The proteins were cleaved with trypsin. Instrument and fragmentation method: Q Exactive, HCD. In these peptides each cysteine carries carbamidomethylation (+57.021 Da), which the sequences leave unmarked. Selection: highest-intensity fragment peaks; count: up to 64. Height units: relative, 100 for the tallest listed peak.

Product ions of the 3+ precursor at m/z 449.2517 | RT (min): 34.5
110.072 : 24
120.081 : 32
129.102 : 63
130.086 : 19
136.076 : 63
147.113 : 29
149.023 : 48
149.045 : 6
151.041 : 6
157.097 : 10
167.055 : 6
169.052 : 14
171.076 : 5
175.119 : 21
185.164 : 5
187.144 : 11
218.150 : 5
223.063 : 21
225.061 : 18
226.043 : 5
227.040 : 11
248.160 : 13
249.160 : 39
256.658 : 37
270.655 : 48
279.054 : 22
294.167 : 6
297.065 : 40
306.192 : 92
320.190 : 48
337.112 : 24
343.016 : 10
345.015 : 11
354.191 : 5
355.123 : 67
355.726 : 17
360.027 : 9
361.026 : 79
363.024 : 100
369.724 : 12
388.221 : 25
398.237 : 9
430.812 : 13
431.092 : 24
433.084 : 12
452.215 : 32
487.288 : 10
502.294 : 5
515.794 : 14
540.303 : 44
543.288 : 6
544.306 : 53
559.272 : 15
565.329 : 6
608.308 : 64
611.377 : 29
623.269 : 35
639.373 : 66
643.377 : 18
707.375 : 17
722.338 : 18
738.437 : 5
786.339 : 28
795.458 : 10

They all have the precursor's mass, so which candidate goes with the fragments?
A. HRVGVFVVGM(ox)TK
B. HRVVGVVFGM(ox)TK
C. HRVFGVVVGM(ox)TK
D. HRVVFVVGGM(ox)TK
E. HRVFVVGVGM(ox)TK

Option E, HRVFVVGVGM(ox)TK. b and y ions matched in the spectrum: 6 for A, 4 for B, 8 for C, 11 for D and 15 for E.

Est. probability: 0.99
Fragment matches: 110.072 is H immonium, 120.081 is F immonium, 129.102 is y1-H2O+, 130.086 is y1-NH3+, 147.113 is y1+, 248.160 is y2+, 270.655 is b4++, 294.167 is b2+, 320.190 is b5++, 354.191 is y7++, 369.724 is b6++, 388.221 is y4-CH4SO+, 398.237 is b7++, 452.215 is y4+, 487.288 is y5-CH4SO+, 540.303 is b4+, 544.306 is y6-CH4SO+, 608.308 is y6+, 611.377 is a5+, 639.373 is b5+, 643.377 is y7-CH4SO+, 707.375 is y7+, 738.437 is b6+, 795.458 is b7+